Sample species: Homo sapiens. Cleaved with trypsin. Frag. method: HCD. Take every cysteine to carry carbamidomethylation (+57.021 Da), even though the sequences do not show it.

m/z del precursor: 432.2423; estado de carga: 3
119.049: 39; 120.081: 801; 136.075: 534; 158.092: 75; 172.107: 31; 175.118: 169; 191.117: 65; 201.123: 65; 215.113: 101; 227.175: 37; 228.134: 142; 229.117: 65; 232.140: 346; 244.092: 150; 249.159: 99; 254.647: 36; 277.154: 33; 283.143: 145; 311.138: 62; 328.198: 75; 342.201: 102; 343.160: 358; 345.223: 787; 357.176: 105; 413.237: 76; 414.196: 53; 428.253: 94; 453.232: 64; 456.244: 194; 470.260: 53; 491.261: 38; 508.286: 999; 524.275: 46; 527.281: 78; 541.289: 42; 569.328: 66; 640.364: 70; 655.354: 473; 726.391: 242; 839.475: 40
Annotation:
175.118: y1
232.140: y2
345.223: y3
508.286: y4
254.647: y4(2+)
655.354: y5
726.391: y6
839.475: y7
228.134: b2
343.160: b3
456.244: b4
569.328: b5
640.364: b6
158.092: y1-NH3
215.113: y2-NH3
328.198: y3-NH3
491.261: y4-NH3
201.123: int(DI-CO)
227.175: int(IL)
229.117: int(DI)
244.092: int(QD)
249.159: int(YL-CO)
277.154: int(YL)
283.143: int(FY-CO)
311.138: int(FY)
342.201: int(DIL)
357.176: int(QDI)
413.237: int(DILA)
470.260: int(QDIL)
120.081: imm F
136.075: imm Y
Ranked matches:
#1 VQDILAFYLGR 0.99
Elemental formula: C61H95N15O16
Monoisotopic mass: 1293.7081 Da
Error: -2.4 ppm
Intensity explained: 93%
Bond coverage: 9 of 10
Stretches of unproven order: V1-Q2